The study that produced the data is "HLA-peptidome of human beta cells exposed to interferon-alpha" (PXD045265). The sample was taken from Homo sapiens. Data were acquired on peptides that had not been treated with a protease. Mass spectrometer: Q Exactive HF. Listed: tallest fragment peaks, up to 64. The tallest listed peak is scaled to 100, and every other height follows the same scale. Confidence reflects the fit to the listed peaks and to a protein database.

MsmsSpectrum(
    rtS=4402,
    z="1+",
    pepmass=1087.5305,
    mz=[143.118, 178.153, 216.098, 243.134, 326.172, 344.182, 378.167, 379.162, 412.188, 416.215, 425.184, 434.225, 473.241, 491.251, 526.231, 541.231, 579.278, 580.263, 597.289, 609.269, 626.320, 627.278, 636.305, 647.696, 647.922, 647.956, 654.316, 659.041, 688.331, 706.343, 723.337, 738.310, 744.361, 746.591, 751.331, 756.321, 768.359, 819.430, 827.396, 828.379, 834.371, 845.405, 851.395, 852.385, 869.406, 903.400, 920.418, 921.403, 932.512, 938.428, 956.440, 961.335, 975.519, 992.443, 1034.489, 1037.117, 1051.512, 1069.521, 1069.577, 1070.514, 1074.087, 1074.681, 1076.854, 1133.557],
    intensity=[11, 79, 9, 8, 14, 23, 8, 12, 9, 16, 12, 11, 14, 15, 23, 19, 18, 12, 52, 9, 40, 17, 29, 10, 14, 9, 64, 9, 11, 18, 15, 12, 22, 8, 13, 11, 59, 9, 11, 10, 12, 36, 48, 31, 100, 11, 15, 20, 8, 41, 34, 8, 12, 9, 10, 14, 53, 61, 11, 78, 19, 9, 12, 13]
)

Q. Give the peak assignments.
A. 434.225 -> y(4), 597.289 -> y(5) +Y, 744.361 -> y(6) +F, 845.405 -> y(7) +T, 243.134 -> b(2) +IE, 344.182 -> b(3) +T, 491.251 -> b(4) +F, 654.316 -> b(5) +Y, 768.359 -> b(6) +N, 869.406 -> b(7) +T, 956.440 -> b(8) +S, 416.215 -> y(4)-H2O, 579.278 -> y(5)-H2O, 580.263 -> y(5)-NH3, 827.396 -> y(7)-H2O, 828.379 -> y(7)-NH3, 473.241 -> b(4)-H2O, 636.305 -> b(5)-H2O, 751.331 -> b(6)-NH3, 851.395 -> b(7)-H2O, 852.385 -> b(7)-NH3, 938.428 -> b(8)-H2O, 626.320 -> a(5), 1069.521 -> precursor-H2O, 1070.514 -> precursor-NH3, 216.098 -> int(NT), 378.167 -> int(ETF), 379.162 -> int(YNT), 412.188 -> int(TFY), 425.184 -> int(FYN), 526.231 -> int(TFYN), 541.231 -> int(ETFY)

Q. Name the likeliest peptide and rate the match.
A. IETFYNTSI (prob. 0.95); IETFYNTTV (prob. 0.05)
The evidence is split between these peptides.

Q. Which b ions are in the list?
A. b2, b3, b4, b5, b6, b7 and b8.